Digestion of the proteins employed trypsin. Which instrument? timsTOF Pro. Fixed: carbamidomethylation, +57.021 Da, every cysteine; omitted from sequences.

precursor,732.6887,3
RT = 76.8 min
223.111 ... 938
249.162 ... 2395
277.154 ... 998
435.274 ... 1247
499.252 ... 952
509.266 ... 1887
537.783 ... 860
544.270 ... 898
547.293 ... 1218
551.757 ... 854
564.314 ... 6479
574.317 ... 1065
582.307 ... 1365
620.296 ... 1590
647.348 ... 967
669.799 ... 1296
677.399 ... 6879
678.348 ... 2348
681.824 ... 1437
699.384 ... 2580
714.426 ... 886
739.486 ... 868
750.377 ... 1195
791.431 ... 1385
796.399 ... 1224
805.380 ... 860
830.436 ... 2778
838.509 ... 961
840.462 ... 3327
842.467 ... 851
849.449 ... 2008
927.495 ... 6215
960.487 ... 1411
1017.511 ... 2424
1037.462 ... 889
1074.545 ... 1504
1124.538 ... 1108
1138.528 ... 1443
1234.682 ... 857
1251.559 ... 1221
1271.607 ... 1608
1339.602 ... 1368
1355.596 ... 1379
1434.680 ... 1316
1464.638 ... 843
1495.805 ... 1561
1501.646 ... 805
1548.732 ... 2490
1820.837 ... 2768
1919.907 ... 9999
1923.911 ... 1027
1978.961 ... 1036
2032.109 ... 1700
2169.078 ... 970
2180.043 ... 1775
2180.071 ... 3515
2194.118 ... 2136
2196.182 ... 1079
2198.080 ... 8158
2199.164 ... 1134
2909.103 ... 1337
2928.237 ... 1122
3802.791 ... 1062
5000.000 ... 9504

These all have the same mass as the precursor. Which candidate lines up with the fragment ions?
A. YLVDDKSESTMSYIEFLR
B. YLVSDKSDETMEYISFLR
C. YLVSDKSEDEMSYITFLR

Option A, YLVDDKSESTMSYIEFLR.

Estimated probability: 99%
Fragment annotation: 249.162 = a2, 277.154 = b2, 435.274 = y3, 547.293 = y4-NH3, 564.314 = y4, 669.799 = b12-H2O++, 677.399 = y5, 840.462 = y6, 927.495 = y7, 1138.528 = b10, 1251.559 = b11-H2O, 1501.646 = b13-H2O, 1820.837 = y15, 1919.907 = y16